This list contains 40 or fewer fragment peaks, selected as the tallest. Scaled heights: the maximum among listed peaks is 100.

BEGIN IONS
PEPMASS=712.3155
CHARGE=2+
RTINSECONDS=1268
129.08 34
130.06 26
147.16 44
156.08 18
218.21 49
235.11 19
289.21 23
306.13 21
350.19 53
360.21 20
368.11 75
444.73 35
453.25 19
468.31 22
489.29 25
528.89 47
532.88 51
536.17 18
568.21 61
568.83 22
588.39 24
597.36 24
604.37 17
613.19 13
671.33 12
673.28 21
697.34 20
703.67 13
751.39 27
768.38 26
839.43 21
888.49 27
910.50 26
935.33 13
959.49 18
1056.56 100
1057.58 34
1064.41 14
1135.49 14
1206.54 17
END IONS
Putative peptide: DDHPAHFDEAAAK
ID confidence: 0.99
PTMs: none
Chemical formula: C61H86N18O22
Monoisotopic mass: 1422.6164 Da
Precursor mass error: +0.0 ppm
Backbone bonds with an ion: 11 of 12
Organism: Mycolicibacterium smegmatis
Observed mass: 1422.616 Da
Order taken from the database: none
Labelled peaks: 129.08 is y1-H2O; 147.16 is y1; 218.21 is y2; 289.21 is y3; 350.19 is b3-H2O; 360.21 is y4; 368.11 is b3; 444.73 is y8 2+; 468.31 is b8 2+; 489.29 is y5; 528.89 is y10 2+; 532.88 is b9 2+; 536.17 is b5; 568.21 is b10 2+; 588.39 is y11-H2O 2+; 597.36 is y11 2+; 604.37 is y6; 673.28 is b6; 703.67 is precursor-H2O 2+; 751.39 is y7; 888.49 is y8; 935.33 is b8; 959.49 is y9; 1056.56 is y10; 1057.58 is y10 M+1; 1064.41 is b9; 1135.49 is b10; 1206.54 is b11

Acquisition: The sample analysed here came from Mycolicibacterium smegmatis. Recorded for this sample: material: whole cells; medium: Middlebrook 7H9; time: mid-exponential phase (OD600 0.8); genotype: nagA deletion mutant. The protease here was trypsin. MS/MS acquired on Orbitrap Fusion. Fragment tolerance: 0.5 m/z.